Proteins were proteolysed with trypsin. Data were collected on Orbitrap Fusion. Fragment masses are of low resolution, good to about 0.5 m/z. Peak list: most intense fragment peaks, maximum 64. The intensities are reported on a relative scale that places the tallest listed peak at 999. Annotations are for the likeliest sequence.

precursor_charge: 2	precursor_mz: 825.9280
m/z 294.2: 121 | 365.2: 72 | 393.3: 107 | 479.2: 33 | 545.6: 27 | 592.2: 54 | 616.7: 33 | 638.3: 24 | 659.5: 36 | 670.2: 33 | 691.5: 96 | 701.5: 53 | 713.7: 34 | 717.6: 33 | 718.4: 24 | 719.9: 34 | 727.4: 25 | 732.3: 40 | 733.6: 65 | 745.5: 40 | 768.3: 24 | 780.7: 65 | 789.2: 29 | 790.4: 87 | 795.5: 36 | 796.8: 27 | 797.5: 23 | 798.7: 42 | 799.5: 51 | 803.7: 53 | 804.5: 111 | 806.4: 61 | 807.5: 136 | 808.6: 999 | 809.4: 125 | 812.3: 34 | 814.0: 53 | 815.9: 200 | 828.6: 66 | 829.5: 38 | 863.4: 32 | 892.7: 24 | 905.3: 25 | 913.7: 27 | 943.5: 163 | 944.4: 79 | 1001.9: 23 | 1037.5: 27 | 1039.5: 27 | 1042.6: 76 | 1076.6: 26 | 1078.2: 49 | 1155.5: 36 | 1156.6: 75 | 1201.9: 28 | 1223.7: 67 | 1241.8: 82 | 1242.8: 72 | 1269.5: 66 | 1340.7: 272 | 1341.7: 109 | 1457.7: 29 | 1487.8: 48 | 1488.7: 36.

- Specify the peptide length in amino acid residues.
  Peptide length = 15 residues.

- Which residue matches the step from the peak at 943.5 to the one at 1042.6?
  The gap is 99.1, which matches valine (V), residue mass 99.1.

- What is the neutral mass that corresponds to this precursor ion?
  1649.841 Da, obtained as 2 × (m/z − 1.00728).

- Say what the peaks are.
  294.2 y2; 393.3 y3; 828.6 y7; 943.5 y8; 1042.6 y9; 1155.5 y10; 733.6 y13^2+; 365.2 b4-NH3; 479.2 b5-NH3; 691.5 b7-NH3; 806.4 b8-NH3; 863.4 b9-NH3; 1340.7 b13-NH3; 1487.8 b14-NH3; 795.5 a8; 829.5 y7 isotope; 944.4 y8 isotope; 1341.7 b13-NH3 isotope; 1488.7 b14-NH3 isotope

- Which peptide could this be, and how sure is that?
  QGPVNLVDGNTYVFK
Estimated confidence: 99%

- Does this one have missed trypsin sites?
  No, none.

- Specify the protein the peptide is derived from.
  Uncharacterized protein (KP509_14G019400, A0A8T2T8B8), residues 74 to 88.

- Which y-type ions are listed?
  y2, y3, y7, y8, y9, y10 and y13.